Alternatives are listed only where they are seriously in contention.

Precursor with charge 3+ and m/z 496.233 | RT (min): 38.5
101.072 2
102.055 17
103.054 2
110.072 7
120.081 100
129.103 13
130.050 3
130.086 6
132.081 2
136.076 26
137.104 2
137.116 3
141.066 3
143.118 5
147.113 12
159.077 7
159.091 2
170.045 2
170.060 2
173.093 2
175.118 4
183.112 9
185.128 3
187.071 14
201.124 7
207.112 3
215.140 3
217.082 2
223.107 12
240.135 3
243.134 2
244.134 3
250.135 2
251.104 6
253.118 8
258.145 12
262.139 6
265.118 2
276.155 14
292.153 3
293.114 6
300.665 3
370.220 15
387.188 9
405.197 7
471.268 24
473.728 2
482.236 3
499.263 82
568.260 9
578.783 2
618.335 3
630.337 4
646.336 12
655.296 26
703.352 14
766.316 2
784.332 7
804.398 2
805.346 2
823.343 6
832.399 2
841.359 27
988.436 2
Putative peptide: RVNEFGESYEEK
Est. probability: 0.99
Other candidates: -
Mods: none
Elemental formula: C64H95N17O24
Calculated mass: 1485.6736 Da
Bond coverage: 9 of 11
Protein: Lipid scramblase CLPTM1L (CLPTM1L, Q96KA5)
Position in protein: 519-530
Organism: Homo sapiens
Order not shown by the fragments: R1-N3
Ion assignments:
ion	m/z
E immonium	102.055
b(2)-NH3++	120.081
y(1)-H2O	129.103
y(1)-NH3	130.086
Y immonium	136.076
y(1)	147.113
internal GE-CO	159.077
internal GE	187.071
internal ES	217.082
internal SY-CO	223.107
b(4)++	250.135
internal SY	251.104
y(2)-H2O	258.145
internal YE-CO	265.118
y(2)	276.155
internal YE	293.114
b(3)	370.220
y(3)-H2O	387.188
y(3)	405.197
a(4)	471.268
b(4)-NH3	482.236
b(4)	499.263
y(4)	568.260
a(5)	618.335
b(5)	646.336
y(5)	655.296
b(6)	703.352
y(6)-H2O	766.316
y(6)	784.332
a(7)	804.398
y(7)-H2O	823.343
b(7)	832.399
y(7)	841.359
y(8)	988.436

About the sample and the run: organism=Homo sapiens. Sample conditions: material: formalin-fixed paraffin-embedded tumor tissue; clinical group: diffuse large B-cell lymphoma; mixed: patient tumor and super-SILAC cell line standard; extract: tryptic peptides, strong anion exchange fractionation. Protein cleavage by trypsin. Fragmentation used: HCD.